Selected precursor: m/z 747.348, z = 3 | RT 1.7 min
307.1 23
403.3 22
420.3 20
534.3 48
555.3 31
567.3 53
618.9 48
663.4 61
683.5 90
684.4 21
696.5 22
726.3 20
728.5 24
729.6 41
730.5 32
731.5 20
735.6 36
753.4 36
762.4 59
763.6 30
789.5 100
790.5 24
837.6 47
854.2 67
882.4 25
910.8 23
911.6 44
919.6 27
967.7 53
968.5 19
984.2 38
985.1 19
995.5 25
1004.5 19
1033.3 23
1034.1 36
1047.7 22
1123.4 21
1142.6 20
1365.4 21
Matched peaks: {"y(2)": 307.1, "y(3)-NH3": 403.3, "y(3)": 420.3, "b(6)": 555.3, "y(4)": 567.3, "y(5)": 696.5, "b(14)-H2O++ or y(12)-H2O++": 735.6, "y(6) or b(8)": 753.4, "b(16)++": 837.6, "b(9)": 882.4, "b(17)++": 910.8, "b(18)++": 967.7, "b(10)": 995.5, "b(19)++": 1047.7, "b(11)": 1142.6}
What it could be:
1. [+26.0157]-VGAGPFPTELFDETGEFLC[+57.0215]K [0.80]
2. anything else [0.20]

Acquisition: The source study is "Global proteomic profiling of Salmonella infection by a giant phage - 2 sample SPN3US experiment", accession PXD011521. Digestion: trypsin. Analysis was carried out on LTQ Orbitrap Velos. Expect fragment mass errors of up to 0.5 m/z.